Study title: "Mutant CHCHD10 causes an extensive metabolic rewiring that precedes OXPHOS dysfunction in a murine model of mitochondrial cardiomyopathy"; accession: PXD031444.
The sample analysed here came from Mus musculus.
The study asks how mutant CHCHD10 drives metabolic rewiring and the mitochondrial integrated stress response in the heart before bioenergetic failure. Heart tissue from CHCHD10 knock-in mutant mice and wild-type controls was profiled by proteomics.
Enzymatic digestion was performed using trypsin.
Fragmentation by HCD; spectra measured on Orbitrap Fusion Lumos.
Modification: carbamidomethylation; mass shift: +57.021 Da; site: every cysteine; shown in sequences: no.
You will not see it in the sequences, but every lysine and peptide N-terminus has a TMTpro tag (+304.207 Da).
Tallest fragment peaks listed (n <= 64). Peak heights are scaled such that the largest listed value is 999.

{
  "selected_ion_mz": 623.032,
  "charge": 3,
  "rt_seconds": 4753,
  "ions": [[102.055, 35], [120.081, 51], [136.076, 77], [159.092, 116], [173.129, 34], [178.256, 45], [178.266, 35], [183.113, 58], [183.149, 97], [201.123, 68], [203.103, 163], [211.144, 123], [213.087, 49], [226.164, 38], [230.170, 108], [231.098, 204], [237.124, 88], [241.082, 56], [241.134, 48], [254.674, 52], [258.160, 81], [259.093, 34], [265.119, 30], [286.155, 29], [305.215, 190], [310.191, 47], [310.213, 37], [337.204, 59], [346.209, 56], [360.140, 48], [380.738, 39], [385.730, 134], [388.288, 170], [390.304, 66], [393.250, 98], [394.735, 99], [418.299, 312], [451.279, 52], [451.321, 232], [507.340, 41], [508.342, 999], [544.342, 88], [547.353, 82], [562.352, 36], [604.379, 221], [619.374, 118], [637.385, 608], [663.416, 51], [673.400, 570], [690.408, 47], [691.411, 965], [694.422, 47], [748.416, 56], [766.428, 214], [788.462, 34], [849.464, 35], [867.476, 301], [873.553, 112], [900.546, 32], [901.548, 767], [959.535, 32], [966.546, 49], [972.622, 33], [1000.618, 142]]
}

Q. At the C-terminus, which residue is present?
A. Lysine, K.

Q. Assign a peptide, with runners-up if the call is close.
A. IWSPLVTEEGK - secure

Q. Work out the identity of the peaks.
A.
451.321: y1
226.164: y1++
508.342: y2
254.674: y2++
637.385: y3
766.428: y4
867.476: y5
966.546: y6
418.299: b1
604.379: b2
691.411: b3
788.462: b4
901.548: b5
1000.618: b6
619.374: y3-H2O
310.191: y3-H2O++
748.416: y4-H2O
849.464: y5-H2O
673.400: b3-H2O
390.304: a1
663.416: a3
873.553: a5
972.622: a6
173.129: internal VT-CO
183.113: internal VT-H2O
183.149: internal PL-CO
201.123: internal VT
203.103: internal TE-CO
211.144: internal PL
213.087: internal TE-H2O
231.098: internal TE
241.082: internal EE-H2O
259.093: internal EE
310.213: internal PLV
360.140: internal TEE
102.055: imm. E
159.092: imm. W
305.215: tag ion

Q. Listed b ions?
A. b1, b2, b3, b4, b5 and b6.

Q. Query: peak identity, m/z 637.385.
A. That peak, m/z 637.385, is y3: the last 3 residues (EGK), charge 1+.

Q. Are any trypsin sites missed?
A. None were missed.

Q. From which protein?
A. PDZ and LIM domain protein 1 (Pdlim1, O70400), residues 88 to 98.